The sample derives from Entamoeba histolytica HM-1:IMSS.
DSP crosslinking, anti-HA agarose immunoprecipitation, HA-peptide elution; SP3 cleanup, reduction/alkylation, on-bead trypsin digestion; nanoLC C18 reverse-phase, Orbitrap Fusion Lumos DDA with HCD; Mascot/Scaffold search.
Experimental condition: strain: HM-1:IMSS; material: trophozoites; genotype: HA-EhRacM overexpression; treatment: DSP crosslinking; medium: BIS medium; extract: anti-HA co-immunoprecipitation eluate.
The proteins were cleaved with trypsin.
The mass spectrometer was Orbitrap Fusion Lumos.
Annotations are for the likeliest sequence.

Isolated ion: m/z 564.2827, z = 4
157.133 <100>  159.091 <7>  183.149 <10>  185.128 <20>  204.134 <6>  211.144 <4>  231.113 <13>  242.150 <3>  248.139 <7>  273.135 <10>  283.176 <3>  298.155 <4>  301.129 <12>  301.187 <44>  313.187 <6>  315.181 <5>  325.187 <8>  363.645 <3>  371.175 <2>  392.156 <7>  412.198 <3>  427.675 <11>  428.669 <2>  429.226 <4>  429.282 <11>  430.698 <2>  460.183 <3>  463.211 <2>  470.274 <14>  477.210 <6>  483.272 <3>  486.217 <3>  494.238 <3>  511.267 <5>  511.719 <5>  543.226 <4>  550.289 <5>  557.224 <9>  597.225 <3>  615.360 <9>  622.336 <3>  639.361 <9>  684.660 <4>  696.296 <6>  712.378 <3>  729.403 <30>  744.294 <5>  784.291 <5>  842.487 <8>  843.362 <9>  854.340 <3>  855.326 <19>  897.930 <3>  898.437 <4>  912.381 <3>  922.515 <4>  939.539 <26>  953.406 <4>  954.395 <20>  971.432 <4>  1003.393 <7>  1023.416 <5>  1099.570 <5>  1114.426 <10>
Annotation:
  204.13 y(2)
  301.19 y(3)
  429.28 y(4)
  615.36 y(5)
  729.40 y(6)
  842.49 y(7)
  939.54 y(8)
  470.27 y(8)++
  1099.57 y(9)
  550.29 y(9)++
  897.93 y(16)++
  185.13 b(2)
  313.19 b(3)
  283.18 y(3)-H2O
  712.38 y(6)-NH3
  922.52 y(8)-NH3
  157.13 a(2)
  183.15 int(PL-CO)
  211.14 int(PL)
  242.15 int(IQ)
  273.14 int(NW-CO)
  301.13 int(NW)
  315.18 int(WK)
  325.19 int(PLN)
  371.18 int(C(+57.02)PL)
  429.23 int(NWK)
  511.27 int(PLNW)
  639.36 int(PLNWK)
  159.09 Imm-W
  898.44 y(16)++ isotope
Plausible peptides:
  AIQFSDEHGAVC(+57.02)PLNWKPGK - high, 99%
Chemical formula: C101H152N28O29S | Monoisotopic mass: 2253.1001 Da | Precursor neutral mass: 2253.102 Da